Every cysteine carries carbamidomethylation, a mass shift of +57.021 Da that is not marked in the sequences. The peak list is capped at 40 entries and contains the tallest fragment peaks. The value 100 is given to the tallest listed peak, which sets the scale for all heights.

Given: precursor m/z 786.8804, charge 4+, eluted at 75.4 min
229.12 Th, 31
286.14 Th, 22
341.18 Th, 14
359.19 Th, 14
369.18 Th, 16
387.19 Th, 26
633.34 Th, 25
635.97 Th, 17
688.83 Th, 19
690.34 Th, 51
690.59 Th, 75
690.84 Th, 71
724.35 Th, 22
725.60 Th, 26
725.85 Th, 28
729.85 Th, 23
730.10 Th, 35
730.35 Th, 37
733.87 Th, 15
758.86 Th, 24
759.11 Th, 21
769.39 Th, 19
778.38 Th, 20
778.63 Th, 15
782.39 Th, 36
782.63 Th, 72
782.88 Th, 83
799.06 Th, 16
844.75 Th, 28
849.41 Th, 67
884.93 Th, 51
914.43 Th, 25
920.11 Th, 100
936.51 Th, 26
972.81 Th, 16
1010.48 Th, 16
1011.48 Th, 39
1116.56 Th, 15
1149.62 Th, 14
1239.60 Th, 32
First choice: LDGTPEHYVINHACATSENVFRPFGQGK [99%]
Share of listed intensity explained: 69%
Bond coverage: 15 of 27
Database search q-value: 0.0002
Measured neutral mass: 3143.492 Da
Order not shown by the fragments: L1-D2, P5-E6, V9-I10, T16-E18, N19-V20, F21-R22, P23-K28
Annotated peaks: 633.34 [y6], 936.51 [y8 +FR], 1149.62 [y10 +NV], 733.87 [y13 2+ +TSE], 769.39 [y14 2+ +A], 849.41 [y15 2+ +C], 884.93 [y16 2+ +A], 635.97 [y17 3+ +H], 1010.48 [y18 2+ +N], 1116.56 [y20 2+ +VI], 799.06 [y21 3+ +Y], 844.75 [y22 3+ +H], 920.11 [y24 3+ +PE], 972.81 [y26 3+ +GT], 729.85 [y26 4+], 229.12 [b2 +LD], 286.14 [b3 +G], 387.19 [b4 +T], 1239.60 [b11], 688.83 [b12 2+ +H], 724.35 [b13 2+ +A], 369.18 [b4-H2O], 359.19 [a4], 782.39 [p-H2O 4+], 782.63 [p-NH3 4+], 730.10 [y26 4+ M+1], 730.35 [y26 4+ M+2], 782.88 [p-NH3 4+ M+1]

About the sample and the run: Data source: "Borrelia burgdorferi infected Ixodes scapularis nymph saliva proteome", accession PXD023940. Sample details: organism: Ixodes scapularis; material: saliva. The proteins underwent trypsin digestion. For these measurements the instrument was Q Exactive.